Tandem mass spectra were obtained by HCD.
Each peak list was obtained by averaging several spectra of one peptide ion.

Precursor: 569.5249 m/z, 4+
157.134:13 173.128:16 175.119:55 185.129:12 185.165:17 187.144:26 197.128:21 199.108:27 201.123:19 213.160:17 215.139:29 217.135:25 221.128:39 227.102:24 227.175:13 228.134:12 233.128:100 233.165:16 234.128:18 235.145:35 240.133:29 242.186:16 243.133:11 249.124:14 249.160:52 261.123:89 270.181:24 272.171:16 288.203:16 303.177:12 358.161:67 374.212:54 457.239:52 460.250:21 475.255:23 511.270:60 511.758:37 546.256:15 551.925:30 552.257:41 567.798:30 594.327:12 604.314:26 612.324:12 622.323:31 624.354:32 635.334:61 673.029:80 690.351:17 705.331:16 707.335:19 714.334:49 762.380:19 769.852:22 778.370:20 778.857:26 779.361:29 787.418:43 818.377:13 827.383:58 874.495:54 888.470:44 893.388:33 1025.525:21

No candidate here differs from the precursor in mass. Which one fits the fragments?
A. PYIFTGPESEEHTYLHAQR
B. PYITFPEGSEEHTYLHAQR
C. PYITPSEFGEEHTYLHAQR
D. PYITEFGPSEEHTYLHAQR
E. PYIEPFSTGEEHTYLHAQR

Candidate B.

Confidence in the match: almost certain
Peaks accounted for: {"175.119": "y1", "187.144": "internal-IT-28", "197.128": "internal-IT-18", "199.108": "internal-PE-28", "215.139": "internal-IT", "221.128": "internal-TF-28", "227.102": "internal-PE", "233.128": "a2", "234.128": "a2+i", "249.124": "internal-TF", "261.123": "b2", "303.177": "y2", "374.212": "b3", "457.239": "b4-18", "475.255": "b4", "511.270": "y4", "551.925": "y14^3", "552.257": "y14^3+i", "594.327": "a5", "604.314": "b5-18", "622.323": "b5", "624.354": "y5", "705.331": "y12-18^2", "714.334": "y12^2", "769.852": "y13-18^2", "778.857": "y13^2", "779.361": "y13^2+i", "787.418": "y6", "818.377": "y14-18^2", "827.383": "y14^2", "888.470": "y7", "1025.525": "y8"}